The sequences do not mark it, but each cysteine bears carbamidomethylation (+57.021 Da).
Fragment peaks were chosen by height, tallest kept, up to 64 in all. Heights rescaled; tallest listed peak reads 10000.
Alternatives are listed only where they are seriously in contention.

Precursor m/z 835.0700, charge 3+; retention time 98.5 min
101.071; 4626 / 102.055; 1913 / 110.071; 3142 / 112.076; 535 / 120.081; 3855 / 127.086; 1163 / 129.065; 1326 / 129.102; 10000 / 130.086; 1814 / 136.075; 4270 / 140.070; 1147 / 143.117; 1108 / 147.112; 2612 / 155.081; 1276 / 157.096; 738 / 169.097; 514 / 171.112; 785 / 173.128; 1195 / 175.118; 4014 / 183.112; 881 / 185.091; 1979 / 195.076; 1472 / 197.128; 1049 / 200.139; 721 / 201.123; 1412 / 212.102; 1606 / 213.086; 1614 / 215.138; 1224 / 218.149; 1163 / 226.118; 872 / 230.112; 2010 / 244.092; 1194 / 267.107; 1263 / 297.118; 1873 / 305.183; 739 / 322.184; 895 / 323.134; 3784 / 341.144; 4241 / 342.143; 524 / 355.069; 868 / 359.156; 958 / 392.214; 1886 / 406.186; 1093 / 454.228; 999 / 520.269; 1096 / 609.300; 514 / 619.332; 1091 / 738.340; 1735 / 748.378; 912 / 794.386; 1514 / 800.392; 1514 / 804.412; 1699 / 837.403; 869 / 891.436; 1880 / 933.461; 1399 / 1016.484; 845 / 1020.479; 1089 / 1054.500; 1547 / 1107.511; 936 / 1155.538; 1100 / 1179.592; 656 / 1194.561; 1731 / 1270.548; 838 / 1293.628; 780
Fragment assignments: 147.11 y1, 218.15 y2, 305.18 y3, 392.21 y4, 520.27 y5, 619.33 y6, 748.38 y7, 933.46 y9, 1020.48 y10, 1107.51 y11, 1194.56 y12, 1293.63 y13, 359.16 b3, 129.10 y1-H2O, 130.09 y1-NH3, 200.14 y2-H2O, 201.12 y2-NH3, 213.09 b2-H2O, 341.14 b3-H2O, 454.23 b4-H2O, 102.06 a1, 101.07 Q immonium, 110.07 H immonium
Peptide call: ETQITQIEHEVSSSGQEVQSSAK isolated at M+1, good
Formula: C102H168N30O43
Calculated mass: 2501.1882 Da
From protein: Keratin, type I cytoskeletal 9 (KRT9, P35527)
Residues: 346-368
Organism: Homo sapiens
Measured neutral mass: 2502.188 Da (M+1 peak)

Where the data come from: Sample from Homo sapiens. Conditions of this sample: material: peripheral blood mononuclear cells; treatment: inflammatory stimulation; extract: nuclear proteins; method: Q Exactive LC-MS/MS. Fragmentation mode: HCD.